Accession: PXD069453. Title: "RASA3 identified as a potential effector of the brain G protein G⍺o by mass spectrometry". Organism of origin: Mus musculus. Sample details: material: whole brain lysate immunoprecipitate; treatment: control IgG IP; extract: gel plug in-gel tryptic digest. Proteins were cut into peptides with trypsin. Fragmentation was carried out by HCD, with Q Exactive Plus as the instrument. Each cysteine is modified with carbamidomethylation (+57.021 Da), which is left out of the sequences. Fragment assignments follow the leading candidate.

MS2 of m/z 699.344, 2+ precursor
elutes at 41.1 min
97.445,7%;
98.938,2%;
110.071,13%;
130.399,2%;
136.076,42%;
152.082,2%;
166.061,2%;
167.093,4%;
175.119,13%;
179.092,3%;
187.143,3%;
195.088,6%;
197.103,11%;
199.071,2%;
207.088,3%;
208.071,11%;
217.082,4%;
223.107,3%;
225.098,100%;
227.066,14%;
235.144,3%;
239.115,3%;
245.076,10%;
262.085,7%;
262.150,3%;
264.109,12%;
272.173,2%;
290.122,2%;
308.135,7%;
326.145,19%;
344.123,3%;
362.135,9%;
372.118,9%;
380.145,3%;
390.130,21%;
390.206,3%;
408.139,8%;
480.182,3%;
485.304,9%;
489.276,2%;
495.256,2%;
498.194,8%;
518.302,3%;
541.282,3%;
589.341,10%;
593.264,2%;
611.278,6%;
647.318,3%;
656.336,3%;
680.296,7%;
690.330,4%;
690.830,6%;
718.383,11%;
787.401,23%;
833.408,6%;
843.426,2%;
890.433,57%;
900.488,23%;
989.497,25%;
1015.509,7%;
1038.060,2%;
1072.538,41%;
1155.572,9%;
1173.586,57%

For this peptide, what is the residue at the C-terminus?
Arginine (R).

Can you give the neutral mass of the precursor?
1396.673 Da [(m/z − 1.00728) × 2].

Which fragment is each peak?
175.119 -> y1 +R, 262.150 -> y2 +S, 390.206 -> y3 +Q, 489.276 -> y4 +V, 787.401 -> y7 +SPN, 900.488 -> y8 +L, 1015.509 -> y9 +D, 1072.538 -> y10 +G, 1173.586 -> y11 +T, 225.098 -> b2 +SH, 326.145 -> b3 +T, 498.194 -> b5 +GD, 611.278 -> b6 +L, 1155.572 -> y11-18, 647.318 -> y12-17^2, 207.088 -> b2-18, 308.135 -> b3-18, 480.182 -> b5-18, 593.264 -> b6-18, 680.296 -> b7-18, 197.103 -> a2, 690.330 -> precursor-18^2, 690.830 -> precursor-17^2, 239.115 -> internal-HT, 110.071 -> H immonium

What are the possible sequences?
#1 SHTGDLSPNVQSR, very high

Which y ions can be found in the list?
y1, y2, y3, y4, y7, y8, y9, y10 and y11.